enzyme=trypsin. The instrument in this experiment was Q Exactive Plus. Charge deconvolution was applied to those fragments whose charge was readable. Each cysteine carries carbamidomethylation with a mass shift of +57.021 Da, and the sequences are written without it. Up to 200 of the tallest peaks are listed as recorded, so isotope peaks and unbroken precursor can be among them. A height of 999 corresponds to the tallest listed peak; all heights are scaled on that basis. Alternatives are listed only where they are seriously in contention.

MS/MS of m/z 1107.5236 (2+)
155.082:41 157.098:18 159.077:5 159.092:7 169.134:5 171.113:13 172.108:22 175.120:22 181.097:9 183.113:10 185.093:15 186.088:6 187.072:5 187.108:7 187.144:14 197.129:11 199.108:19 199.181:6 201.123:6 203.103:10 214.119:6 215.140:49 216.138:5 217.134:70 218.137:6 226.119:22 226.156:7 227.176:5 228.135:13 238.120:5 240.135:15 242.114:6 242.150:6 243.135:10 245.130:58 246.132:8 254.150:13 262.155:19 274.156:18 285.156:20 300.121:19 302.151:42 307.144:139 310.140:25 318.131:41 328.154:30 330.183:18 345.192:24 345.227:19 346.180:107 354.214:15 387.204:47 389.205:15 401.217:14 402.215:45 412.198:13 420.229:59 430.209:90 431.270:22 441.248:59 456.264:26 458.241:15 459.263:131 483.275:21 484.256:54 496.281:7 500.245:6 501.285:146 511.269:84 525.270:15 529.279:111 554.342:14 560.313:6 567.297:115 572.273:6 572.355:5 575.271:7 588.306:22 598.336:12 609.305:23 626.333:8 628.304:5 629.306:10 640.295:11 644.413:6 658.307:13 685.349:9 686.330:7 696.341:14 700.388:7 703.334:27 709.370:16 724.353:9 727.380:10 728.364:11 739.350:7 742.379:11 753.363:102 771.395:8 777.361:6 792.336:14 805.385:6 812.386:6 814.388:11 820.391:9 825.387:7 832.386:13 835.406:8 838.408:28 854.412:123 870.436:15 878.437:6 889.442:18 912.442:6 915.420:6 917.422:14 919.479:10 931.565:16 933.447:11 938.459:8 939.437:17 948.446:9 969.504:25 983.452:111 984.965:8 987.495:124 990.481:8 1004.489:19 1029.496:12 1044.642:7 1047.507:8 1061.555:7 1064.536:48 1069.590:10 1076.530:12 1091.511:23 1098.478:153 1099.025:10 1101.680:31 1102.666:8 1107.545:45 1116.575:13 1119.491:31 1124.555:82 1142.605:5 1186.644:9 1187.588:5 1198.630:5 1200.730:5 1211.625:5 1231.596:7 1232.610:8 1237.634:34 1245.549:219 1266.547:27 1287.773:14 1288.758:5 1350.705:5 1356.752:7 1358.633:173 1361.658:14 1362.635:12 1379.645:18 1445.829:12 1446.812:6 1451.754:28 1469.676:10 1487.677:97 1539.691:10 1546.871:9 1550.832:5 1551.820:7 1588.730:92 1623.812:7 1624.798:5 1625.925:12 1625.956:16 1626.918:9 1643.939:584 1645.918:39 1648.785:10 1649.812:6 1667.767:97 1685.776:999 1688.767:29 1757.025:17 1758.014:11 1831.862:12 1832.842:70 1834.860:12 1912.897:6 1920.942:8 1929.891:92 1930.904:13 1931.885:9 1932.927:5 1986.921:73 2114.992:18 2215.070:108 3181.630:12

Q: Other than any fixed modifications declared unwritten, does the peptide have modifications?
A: Negative.

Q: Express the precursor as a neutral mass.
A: Neutral mass = 2 × (m/z − 1.00728) = 2213.033 Da.

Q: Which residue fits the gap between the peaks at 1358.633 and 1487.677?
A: The step is 129.044; glutamate (E) has residue mass 129.043 and matches it.

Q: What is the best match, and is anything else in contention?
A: {"VGAGPFPTELFDETGEFLCK": "99%"}

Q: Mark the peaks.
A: 1685.776 = y14, 1245.549 = y10, 1358.633 = y11, 1098.478 = y9, 501.285 = a6, 307.144 = y2, 854.412 = y7, 567.297 = y4, 983.452 = y8, 529.279 = b6, 753.363 = y6, 1487.677 = y12, 1667.767 = y14-H2O, 1929.891 = y16, 1588.730 = y13, 511.269 = b6-H2O, 1986.921 = y17, 217.134 = int. PF-CO, 1832.842 = y15, 420.229 = y3, 245.130 = int. PF, 215.140 = int. EL-CO, 402.215 = y3-H2O, 302.151 = int. GPF, 155.082 = int. GP, 328.154 = int. PTE, 838.408 = b9-H2O, 703.334 = int. PTELFD, 969.504 = b10, 310.140 = int. PTE-H2O, 226.119 = int. AGP, 588.306 = int. PTELF, 285.156 = b4, 199.108 = int. PT, 157.098 = b2, 2114.992 = y19, 709.370 = b8-H2O, 696.341 = y5, 1116.575 = b11, 171.113 = int. PT-CO, 228.135 = b3, 1930.904 = y16 iso1, 598.336 = a7, 1469.676 = y12-H2O, 727.380 = b8, 243.135 = int. EL, 181.097 = int. PT-H2O, 626.333 = b7, 984.965 = y17-H2O^2+, 246.132 = int. PF iso1, 1231.596 = b12, 218.137 = int. PF-CO iso1, 572.273 = int. PFPTE, 186.088 = int. GAG, 159.077 = int. TG, 187.072 = int. GE

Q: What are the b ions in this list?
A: b2, b3, b4, b6, b7, b8, b10, b11 and b12.

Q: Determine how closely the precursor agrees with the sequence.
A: The deviation from the calculated m/z of 1107.5248 is -1.1 ppm.

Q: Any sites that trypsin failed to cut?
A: No site was missed.